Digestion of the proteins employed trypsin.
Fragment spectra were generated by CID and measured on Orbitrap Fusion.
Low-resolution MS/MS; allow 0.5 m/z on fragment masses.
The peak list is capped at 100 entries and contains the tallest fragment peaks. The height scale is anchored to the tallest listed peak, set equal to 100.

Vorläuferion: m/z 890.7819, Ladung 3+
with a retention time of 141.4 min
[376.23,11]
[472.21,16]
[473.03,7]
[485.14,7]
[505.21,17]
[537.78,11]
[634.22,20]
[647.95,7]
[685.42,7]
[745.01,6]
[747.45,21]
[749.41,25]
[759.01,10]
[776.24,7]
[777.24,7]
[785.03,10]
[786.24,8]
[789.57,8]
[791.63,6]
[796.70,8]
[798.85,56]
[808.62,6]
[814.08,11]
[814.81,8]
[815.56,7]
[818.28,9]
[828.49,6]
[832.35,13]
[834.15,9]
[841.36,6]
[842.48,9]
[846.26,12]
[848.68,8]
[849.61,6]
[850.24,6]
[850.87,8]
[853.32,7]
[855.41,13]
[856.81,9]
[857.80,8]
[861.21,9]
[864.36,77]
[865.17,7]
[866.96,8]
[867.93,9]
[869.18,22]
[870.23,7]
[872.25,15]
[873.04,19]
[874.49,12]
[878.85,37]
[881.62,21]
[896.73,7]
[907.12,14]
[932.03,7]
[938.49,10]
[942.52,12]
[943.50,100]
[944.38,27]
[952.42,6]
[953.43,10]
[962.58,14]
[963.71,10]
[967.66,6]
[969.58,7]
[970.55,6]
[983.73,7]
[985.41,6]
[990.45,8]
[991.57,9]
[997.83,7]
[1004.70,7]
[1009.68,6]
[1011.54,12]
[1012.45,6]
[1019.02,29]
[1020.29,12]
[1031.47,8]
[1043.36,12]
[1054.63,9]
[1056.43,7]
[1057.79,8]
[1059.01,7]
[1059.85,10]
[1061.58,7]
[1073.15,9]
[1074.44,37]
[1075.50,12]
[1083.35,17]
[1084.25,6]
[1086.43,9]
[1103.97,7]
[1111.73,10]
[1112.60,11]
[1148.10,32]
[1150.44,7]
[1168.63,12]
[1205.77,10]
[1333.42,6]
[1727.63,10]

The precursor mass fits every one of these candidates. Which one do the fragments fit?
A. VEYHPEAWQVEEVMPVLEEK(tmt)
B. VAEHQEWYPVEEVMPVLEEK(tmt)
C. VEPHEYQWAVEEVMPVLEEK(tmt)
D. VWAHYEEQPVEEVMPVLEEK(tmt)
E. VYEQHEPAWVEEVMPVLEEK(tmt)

The answer is VWAHYEEQPVEEVMPVLEEK(tmt), option D.

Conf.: confident, 99%
Identified fragments:
y1 376.23
y6++ 472.21
y2 505.21
y7++ 537.78
y3 634.22
y4 747.45
b12++ 749.41
b13++ 798.85
y5-H2O 828.49
y5 846.26
b14-H2O++ 855.41
b14++ 864.36
y13++ 878.85
y6 943.50
y6 isotope 944.38
b16-H2O++ 953.43
b16++ 962.58
b17++ 1019.02
b8 1043.36
y7-H2O 1056.43
y7 1074.44
y7 isotope 1075.50
b18++ 1083.35
b19++ 1148.10
b14 1727.63